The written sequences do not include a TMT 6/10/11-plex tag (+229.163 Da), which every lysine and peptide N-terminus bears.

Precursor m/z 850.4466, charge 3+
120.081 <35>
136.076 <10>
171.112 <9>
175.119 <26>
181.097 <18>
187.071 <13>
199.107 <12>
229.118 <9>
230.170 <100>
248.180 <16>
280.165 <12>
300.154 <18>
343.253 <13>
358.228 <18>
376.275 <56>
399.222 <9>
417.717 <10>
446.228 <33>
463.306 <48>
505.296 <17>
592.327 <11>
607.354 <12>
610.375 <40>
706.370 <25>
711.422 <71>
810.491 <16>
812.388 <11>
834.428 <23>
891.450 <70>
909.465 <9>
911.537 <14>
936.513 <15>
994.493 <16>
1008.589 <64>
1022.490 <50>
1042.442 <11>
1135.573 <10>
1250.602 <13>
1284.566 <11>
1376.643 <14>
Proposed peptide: QFSNQGMIDGSFPTVTFSK - 90%
Modified residues: only the fixed ones
Precursor mass error: +5.6 ppm
Explained intensity: 78%
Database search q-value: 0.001
From protein: Integrator complex assembly factor Brat1 (Brat1, Q9VDE8)
Protein positions: 748-766
Residues the ladder does not order: G10-F12
Fragment ions: 120.081 is Imm-F, 171.112 is int PT-28, 181.097 is int PT-18, 199.107 is int PT, 229.118 is int ID, 230.170 is whole tag, 358.228 is b1, 376.275 is y1, 399.222 is int PTVT, 463.306 is y2, 505.296 is b2, 592.327 is b3, 610.375 is y3, 706.370 is b4, 711.422 is y4, 810.491 is y5, 834.428 is b5, 891.450 is b6, 911.537 is y6, 994.493 is a7, 1008.589 is y7, 1022.490 is b7, 1135.573 is b8, 1250.602 is b9, 1376.643 is b11-18

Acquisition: Species sampled: Drosophila melanogaster. Recorded for this sample: run type: fraction series; strain: w1118; material: thorax (skeletal muscle), male; mixed conditions: age 1 week and 8 weeks; fraction: 2. Digest: trypsin. Mass spectrometer: Orbitrap Fusion. Fragmentation method: HCD.